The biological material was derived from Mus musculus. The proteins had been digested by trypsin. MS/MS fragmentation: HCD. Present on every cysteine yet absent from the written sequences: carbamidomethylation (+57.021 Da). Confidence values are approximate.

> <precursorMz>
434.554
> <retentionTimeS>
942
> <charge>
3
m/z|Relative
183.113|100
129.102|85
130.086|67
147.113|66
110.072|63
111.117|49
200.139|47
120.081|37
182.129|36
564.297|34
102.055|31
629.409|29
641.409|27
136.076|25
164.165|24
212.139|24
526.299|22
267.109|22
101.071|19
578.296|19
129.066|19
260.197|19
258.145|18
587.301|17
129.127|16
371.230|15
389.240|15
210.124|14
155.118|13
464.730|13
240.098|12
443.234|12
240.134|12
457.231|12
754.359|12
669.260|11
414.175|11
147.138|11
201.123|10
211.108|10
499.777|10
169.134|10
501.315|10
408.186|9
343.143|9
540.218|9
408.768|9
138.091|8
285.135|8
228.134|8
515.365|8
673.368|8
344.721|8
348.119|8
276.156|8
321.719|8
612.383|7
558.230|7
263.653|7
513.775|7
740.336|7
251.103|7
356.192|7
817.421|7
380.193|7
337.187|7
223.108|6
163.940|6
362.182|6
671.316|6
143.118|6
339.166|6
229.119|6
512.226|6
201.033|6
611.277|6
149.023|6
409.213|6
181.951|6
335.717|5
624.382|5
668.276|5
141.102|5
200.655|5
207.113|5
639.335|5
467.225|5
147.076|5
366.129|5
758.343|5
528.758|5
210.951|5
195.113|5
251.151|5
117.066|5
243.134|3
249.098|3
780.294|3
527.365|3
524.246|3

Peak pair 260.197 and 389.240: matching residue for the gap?
The gap is 129.043, which matches glutamate (E), residue mass 129.043.

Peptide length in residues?
It has 11 residues.

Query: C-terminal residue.
Lysine, i.e. K.

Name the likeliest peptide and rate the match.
{"QVEQGSFHELK": "99%"}

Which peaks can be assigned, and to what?
101.071 [a1]; 102.055 [imm. E]; 110.072 [imm. H]; 120.081 [imm. F]; 129.102 [y1-H2O]; 130.086 [y1-NH3]; 147.113 [y1]; 200.139 [a2]; 210.124 [b2-H2O]; 211.108 [b2-NH3]; 228.134 [b2]; 260.197 [y2]; 263.653 [y4^2]; 337.187 [y5^2]; 339.166 [b3-H2O]; 362.182 [internal HEL-H2O]; 371.230 [y3-H2O]; 380.193 [internal HEL]; 389.240 [y3]; 409.213 [y7^2]; 414.175 [internal FHE]; 464.730 [y8-NH3^2]; 467.225 [b4-H2O]; 524.246 [b5-H2O]; 526.299 [y4]; 528.758 [y9-H2O^2]; 578.296 [y10-H2O^2]; 587.301 [y10^2]; 611.277 [b6-H2O]; 673.368 [y5]; 758.343 [b7-H2O]; 817.421 [y7]

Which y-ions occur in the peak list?
y1, y2, y3, y4, y5, y7 and y10.

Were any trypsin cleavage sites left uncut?
Zero missed sites.

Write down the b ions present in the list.
b2.

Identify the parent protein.
Integrin beta-4 (Itgb4, A2A863), residues 907 to 917.